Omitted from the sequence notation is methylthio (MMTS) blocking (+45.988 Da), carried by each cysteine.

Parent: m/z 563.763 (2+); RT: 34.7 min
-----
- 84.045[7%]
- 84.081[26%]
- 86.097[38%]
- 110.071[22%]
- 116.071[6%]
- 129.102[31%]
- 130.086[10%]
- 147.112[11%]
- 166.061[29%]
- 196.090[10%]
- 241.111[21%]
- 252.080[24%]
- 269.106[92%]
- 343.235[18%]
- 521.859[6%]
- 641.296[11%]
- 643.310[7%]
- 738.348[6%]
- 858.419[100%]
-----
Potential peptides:
* MHPDTDSPVK, probability 90%
Modified residues: none
Calculated mass: 1125.5125 Da
Explained intensity: 69%
Cleavages seen: 3 of 9
What each peak is: y1 147.112, y3 343.235, y8 858.419, b2 269.106, y1-H2O 129.102, y1-NH3 130.086, a2 241.111, imm K-NH3 84.081, imm H 110.071

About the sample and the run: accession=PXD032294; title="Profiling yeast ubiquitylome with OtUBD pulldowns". The analysed material came from Saccharomyces cerevisiae. Recorded for this sample: material: whole cell lysate, affinity pulldown eluate; medium: YPD; time: mid-exponential phase. The sample was digested using trypsin. The peptides were measured on Q Exactive.